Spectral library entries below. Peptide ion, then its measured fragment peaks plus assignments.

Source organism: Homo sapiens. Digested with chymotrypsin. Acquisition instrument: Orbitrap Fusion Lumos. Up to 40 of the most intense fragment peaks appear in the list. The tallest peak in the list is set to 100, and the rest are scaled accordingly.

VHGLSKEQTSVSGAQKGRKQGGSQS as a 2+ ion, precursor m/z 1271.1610
-----
1262.661;100 <parent-NH3^2>
1153.110;66 <y23^2>
1262.173;45 <parent-H2O^2>
1221.641;34 <y24^2>
1253.654;25 <b12>
1154.072;25
1219.154;23 <b24^2 iso1>
294.157;23 <b3>
904.458;22 <y9>
1375.706;22 <y14>
1222.126;21 <y24^2 iso1>
733.399;20 <b7-H2O>
237.135;20 <b2>
1068.541;19 <y21^2 iso1>
407.242;19 <b4>
1144.588;18 <y23-NH3^2>
1068.053;17 <y21^2>
1288.678;16 <y13>
622.370;16 <b6>
1218.638;14 <b24^2>
1227.645;14
879.475;12 <b8>
148.757;12
1213.632;11 <y12-H2O>
1561.788;11 <y16>
1032.559;11 <y10>
494.271;10 <b5>
1125.094;10
1790.915;9 <y18>
1250.134;9
1231.640;9 <y12>
751.404;9 <b7>
1054.071;9 <b20^2>
1054.587;8 <b20^2 iso1>
1253.149;8
1166.623;8 <b11>
990.538;8
1240.164;8
1213.091;7 <y24-NH3^2>
998.541;7
-----
Conf.: 0.99

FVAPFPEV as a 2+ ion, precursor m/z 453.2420
-----
173.130;100
230.115;45
436.131;39
120.082;38 <immonium F>
450.205;27
217.135;18
227.104;16
435.118;15
344.184;14 <y3>
562.309;14 <b5>
245.130;14
155.071;14
118.087;14 <y1>
201.124;13
219.151;13 <a2>
899.399;13
355.163;12
213.088;11
550.764;11
534.239;10
136.077;10
392.142;10
927.393;9
550.263;9
235.146;9
326.172;9 <y3-H2O>
247.147;8 <b2>
471.225;8 <internal PFPE>
534.750;8
226.120;7
229.119;6 <y2-H2O>
415.235;6 <b4>
507.249;6
637.266;6
506.747;6
333.267;6
316.168;6 <internal APF>
183.150;6
512.734;5
570.238;5
-----
Conf.: 0.99